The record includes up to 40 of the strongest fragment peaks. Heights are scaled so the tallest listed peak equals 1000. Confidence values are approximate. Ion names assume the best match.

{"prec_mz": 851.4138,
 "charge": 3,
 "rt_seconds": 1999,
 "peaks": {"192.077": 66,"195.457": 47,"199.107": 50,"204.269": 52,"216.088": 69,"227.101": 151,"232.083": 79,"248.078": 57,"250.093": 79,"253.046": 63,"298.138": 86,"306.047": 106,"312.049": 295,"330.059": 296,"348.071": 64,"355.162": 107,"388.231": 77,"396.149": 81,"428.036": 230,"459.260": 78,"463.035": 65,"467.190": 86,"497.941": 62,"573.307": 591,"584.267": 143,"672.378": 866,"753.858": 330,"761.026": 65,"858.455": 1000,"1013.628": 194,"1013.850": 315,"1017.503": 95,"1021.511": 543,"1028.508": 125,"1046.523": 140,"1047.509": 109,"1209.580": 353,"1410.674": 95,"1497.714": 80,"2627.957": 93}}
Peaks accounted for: y3 +NVR at 388.23 | y4 +A at 459.26 | y5 +N at 573.31 | y6 +V at 672.38 | y7 +W at 858.46 | y8 +Y at 1021.51 | y10 +GM at 1209.58 | y13^2+ +PEA at 753.86 | b7 at 584.27 | b11 at 1046.52 | b5-H2O at 396.15 | b6-H2O at 467.19 | b11-H2O at 1028.51 | internal-PE-CO at 199.11 | internal-PE at 227.10 | internal-PEA at 298.14 | internal-PEAG at 355.16
Match: SGPDGAVTFTLPEAGMYWVNANVR
Confidence: good, 90%
PTMs: none | Chemical formula: C114H170N30O35S | Mass error: +1.2 ppm | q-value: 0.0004 | Protein match: DUF4198 domain-containing protein (CCNA_03157, A0A0H3CE32) | Precursor neutral mass: 2551.220 Da | Residues whose order the peaks leave open: S1-V7, T8-L11, P12-A14, G15-M16, N22-R24

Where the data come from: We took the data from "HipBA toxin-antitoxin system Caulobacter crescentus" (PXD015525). The biological material was derived from Caulobacter vibrioides NA1000. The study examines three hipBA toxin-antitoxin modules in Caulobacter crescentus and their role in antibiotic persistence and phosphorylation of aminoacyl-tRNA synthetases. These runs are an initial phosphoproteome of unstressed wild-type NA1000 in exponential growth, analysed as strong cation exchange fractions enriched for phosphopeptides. Protease: trypsin. Measured on Q Exactive (HCD).